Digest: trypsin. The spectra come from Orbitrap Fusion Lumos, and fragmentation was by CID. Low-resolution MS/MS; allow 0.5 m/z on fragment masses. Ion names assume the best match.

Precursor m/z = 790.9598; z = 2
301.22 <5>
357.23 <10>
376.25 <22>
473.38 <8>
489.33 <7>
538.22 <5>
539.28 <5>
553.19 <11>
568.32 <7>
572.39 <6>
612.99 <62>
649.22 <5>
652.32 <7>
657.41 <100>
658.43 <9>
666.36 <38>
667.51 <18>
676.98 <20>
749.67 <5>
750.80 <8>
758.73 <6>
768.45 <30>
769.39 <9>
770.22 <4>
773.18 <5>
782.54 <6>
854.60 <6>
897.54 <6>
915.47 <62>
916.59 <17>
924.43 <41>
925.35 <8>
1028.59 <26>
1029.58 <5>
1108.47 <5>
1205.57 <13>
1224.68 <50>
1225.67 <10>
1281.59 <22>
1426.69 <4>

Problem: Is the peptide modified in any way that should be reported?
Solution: Yes - a TMT 6/10/11-plex tag on K12.

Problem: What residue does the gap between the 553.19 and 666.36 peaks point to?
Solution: The peaks are 113.17 apart, matching leucine or isoleucine (L/I) with residue mass 113.08.

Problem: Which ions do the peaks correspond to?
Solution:
ion	m/z
y1 +K[+229.1629]	376.25
y2 +L	489.33
y4 +PA	657.41
y6 +EE	915.47
y7 +I	1028.59
y9 +PV	1224.68
y9++	612.99
y10++ +Q	676.98
b3 +VEQ	357.23
b5 +PV	553.19
b6 +I	666.36
b8 +EE	924.43
b11 +PAL	1205.57
y5-H2O	768.45
y6-H2O	897.54
b6-NH3	649.22
y4 isotope	658.43
b6 isotope	667.51
y6 isotope	916.59
b8 isotope	925.35
y7 isotope	1029.58
y9 isotope	1225.67

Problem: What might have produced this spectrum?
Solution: VEQPVIEEPALK[+229.1629] - 0.99